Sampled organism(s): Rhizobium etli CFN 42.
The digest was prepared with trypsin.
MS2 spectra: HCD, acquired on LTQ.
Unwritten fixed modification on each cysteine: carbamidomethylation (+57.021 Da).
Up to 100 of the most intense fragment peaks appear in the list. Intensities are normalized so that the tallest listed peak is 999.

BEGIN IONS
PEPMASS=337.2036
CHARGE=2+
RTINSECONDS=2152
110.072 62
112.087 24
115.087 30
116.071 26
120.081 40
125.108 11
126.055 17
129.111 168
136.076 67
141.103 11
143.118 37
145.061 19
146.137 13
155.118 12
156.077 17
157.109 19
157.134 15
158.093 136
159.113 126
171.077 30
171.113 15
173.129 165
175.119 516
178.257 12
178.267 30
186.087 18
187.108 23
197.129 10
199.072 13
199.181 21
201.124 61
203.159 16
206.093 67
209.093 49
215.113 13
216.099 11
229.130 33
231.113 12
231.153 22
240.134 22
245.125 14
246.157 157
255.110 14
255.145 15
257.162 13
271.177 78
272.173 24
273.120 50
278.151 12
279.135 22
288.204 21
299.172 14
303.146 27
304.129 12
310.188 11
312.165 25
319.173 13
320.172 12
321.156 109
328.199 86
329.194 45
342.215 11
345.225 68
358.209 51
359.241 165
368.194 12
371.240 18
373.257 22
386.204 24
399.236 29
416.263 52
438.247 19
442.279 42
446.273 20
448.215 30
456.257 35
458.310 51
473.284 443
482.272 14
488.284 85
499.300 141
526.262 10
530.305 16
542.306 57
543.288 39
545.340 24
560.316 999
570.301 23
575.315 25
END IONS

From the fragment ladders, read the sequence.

The 2+ precursor at m/z 337.2036 corresponds to a neutral mass of 672.393 Da.

y ladder, starting at 19.018 for water plus a proton, read from the C-terminus:
y1 175.119: +156.101 = R
y2 288.204: +113.085 = L/I
y3 345.225: +57.021 = G
y4 416.263: +71.038 = A
y5 473.284: +57.021 = G
y6 560.316: +87.032 = S
Delta mass, final y ion to intact peptide (MH+): 113.08 = L/I

b series, N-terminal end first, starting from the mass of a proton (1.007):
b2 201.124: +200.117 = a gap (could be L/I + S, or T + V, in either order)
b 386.204: +185.080 = a gap (could be A + N, or G + Q, in either order)
The gap from the last b ion to the whole peptide (MH+, less water) is 269.19, which corresponds to a gap (could be L/I + R, in either order)

For the matched peptide, ISGAGLR, the calculated mass is 672.392 Da. The steps do not tell L from I, so the letters chosen there are not shown by the ladders.

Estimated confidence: 95%
What each peak is: y6 = 560.316; y1 = 175.119; y5 = 473.284; a2 = 173.129; y1-NH3 = 158.093; prec-H2O++ = 328.199; y2-NH3 = 271.177; y3 = 345.225; b2 = 201.124; y6-H2O = 542.306; y4 = 416.263; a5 = 358.209; SGAG internal = 273.120; y6-NH3 = 543.288; GL-CO internal = 143.118; y5-NH3 = 456.257; y4-NH3 = 399.236; b5 = 386.204; immonium R-NH3 = 112.087; b3-H2O = 240.134; y2 = 288.204; SG internal = 145.061; y1-H2O = 157.109; GAG internal = 186.087; GL internal = 171.113; GAGL internal = 299.172; b5-H2O = 368.194; SGA internal = 216.099